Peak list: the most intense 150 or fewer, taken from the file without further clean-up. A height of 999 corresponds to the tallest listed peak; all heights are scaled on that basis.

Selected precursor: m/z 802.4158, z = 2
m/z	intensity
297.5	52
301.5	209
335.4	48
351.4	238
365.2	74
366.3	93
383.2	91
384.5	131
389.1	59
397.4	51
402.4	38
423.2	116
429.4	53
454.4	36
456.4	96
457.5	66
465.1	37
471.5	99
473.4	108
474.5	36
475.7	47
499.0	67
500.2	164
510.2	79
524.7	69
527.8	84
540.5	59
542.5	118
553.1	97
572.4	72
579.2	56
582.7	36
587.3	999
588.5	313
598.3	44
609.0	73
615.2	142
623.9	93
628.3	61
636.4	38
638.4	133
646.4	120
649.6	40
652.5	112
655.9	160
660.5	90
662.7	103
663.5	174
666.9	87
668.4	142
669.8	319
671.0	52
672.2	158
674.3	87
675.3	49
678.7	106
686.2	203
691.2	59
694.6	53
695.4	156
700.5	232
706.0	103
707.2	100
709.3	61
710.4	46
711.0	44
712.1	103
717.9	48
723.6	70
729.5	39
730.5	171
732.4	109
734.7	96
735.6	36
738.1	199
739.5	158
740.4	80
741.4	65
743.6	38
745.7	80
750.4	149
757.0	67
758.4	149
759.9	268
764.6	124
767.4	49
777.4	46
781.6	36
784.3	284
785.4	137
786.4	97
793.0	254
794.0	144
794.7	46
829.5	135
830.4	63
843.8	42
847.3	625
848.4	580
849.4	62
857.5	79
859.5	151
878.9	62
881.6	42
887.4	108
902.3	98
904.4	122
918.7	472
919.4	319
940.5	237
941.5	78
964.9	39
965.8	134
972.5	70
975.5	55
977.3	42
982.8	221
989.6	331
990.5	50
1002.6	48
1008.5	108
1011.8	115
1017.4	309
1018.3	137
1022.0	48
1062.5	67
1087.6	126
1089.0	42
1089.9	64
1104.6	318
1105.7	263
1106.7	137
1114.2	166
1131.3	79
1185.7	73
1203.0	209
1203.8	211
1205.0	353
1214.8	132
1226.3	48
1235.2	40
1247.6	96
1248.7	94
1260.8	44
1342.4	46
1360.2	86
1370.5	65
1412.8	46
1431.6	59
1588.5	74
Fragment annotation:
- 402.4: y4
- 473.4: y5 +A
- 587.3: y6 +N
- 700.5: y7 +I
- 847.3: y8 +F
- 918.7: y9 +A
- 989.6: y10 +A
- 1104.6: y11 +D
- 1203.8: y12 +V
- 500.2: b6
- 615.2: b7 +D
- 686.2: b8 +A
- 904.4: b10 +AF
- 1017.4: b11 +I
- 972.5: y10-NH3
- 1087.6: y11-NH3
- 383.2: b5-H2O
- 598.3: b7-NH3
- 668.4: b8-H2O
- 739.5: b9-H2O
- 887.4: b10-NH3
- 1412.8: b16-NH3
- 474.5: y5+i
- 588.5: y6+i
- 990.5: y10+i
- 1018.3: b11+i
- 1105.7: y11+i
Assignment: SAGGQVDAAFINAGGIR
Confidence: almost certain, 99%
Modifications: none; Elemental formula: C68H110N22O23; Calculated mass: 1602.8114 Da; Explained intensity: 32%; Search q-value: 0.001; Protein: 5'-nucleotidase (M408DRAFT_17804, A0A0C3AGK0); Species: Serendipita vermifera; Measured neutral mass: 1602.817 Da; Order taken from the database: S1-Q5, G14-R17

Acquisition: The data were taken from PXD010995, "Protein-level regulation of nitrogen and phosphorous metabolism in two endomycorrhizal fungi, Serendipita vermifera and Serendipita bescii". The sample was prepared from Serendipita vermifera MAFF 305830. The sample: method: 2D LC-MS/MS, LTQ Orbitrap. Proteins were digested with trypsin. The fragment scans are low resolution (about ±0.5 m/z).